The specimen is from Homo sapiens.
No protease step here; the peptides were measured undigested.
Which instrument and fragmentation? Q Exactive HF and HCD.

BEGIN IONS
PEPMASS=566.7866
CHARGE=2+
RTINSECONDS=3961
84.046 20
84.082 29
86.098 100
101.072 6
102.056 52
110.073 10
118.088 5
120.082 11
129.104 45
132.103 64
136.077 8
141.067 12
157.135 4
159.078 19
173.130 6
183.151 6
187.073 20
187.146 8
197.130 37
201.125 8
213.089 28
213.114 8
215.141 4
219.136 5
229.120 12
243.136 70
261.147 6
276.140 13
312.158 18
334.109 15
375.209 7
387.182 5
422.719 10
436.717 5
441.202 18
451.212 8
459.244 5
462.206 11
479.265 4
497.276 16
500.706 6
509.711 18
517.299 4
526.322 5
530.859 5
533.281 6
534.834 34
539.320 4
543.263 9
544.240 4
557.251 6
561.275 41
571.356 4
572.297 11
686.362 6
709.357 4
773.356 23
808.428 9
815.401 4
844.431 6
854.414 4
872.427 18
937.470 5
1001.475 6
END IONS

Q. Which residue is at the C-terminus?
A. Residue: leucine or isoleucine (L/I).

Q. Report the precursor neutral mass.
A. The m/z less the proton mass (1.00728), all multiplied by 2, is 1131.559 Da.

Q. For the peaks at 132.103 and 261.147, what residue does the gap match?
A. Gap 129.044: glutamate (E), residue mass 129.043.

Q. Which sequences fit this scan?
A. GEM[+15.9949]KVPDVEI, confident

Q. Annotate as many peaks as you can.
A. [(84.046, "imm(E-18)"), (84.082, "imm(K-17)"), (86.098, "imm(L/I)"), (102.056, "imm(E)"), (132.103, "y1"), (159.078, "a2"), (187.073, "b2"), (197.130, "internal VP"), (201.125, "internal VE-28"), (213.089, "internal PD"), (229.120, "internal VE"), (243.136, "y2-18"), (261.147, "y2"), (276.140, "internal M[+15.9949]K"), (312.158, "internal VPD"), (334.109, "b3"), (375.209, "internal M[+15.9949]KV"), (387.182, "b7(2+)"), (436.717, "b8(2+)"), (441.202, "internal PDVE"), (462.206, "b4"), (497.276, "b5-64"), (533.281, "a5"), (543.263, "b5-18"), (561.275, "b5"), (572.297, "y5"), (709.357, "b7-64"), (773.356, "b7"), (808.428, "b8-64"), (844.431, "a8"), (854.414, "b8-18"), (872.427, "b8"), (937.470, "b9-64"), (1001.475, "b9")]

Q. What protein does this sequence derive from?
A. Neuroblast differentiation-associated protein AHNAK (AHNAK, Q09666), residues 1222 to 1231.

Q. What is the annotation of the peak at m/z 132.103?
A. The peak at m/z 132.103 is assigned to y1, which represents the last residue (I), charge 1+.